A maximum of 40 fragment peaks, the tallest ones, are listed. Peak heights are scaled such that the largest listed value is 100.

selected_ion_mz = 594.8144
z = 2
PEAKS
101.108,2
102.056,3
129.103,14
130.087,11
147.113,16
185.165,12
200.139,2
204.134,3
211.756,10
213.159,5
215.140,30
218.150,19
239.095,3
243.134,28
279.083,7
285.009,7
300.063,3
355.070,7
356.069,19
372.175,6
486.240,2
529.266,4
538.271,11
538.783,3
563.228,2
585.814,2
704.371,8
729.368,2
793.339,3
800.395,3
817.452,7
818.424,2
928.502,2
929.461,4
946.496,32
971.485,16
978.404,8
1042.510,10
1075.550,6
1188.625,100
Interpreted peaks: 147.113 [y1 +K], 218.150 [y2 +A], 704.371 [y6], 817.452 [y7 +L], 946.496 [y8 +E], 1075.550 [y9 +E], 538.271 [y9++], 243.134 [b2 +LE], 372.175 [b3 +E], 971.485 [b8], 486.240 [b8++], 1042.510 [b9 +A], 129.103 [y1-H2O], 130.087 [y1-NH3], 200.139 [y2-H2O], 928.502 [y8-H2O], 929.461 [y8-NH3], 529.266 [y9-H2O++], 215.140 [a2], 585.814 [precursor-H2O++], 1188.625 [precursor], 101.108 [imm. K], 102.056 [imm. E]
Best hit: LEELSRNEAK
Estimated confidence: 99%
Other contenders: none found
Chemical formula: C49H85N15O19
Precursor mass error: -0.3 ppm
Share of listed intensity explained: 77%
Organism: Bacillus subtilis

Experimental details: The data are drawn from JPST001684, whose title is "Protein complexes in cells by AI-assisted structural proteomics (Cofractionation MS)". The biological material was derived from Bacillus subtilis subsp. subtilis str. 168. The sample: strain: 168. The digesting enzyme was trypsin. The mass spectrometer was Q Exactive.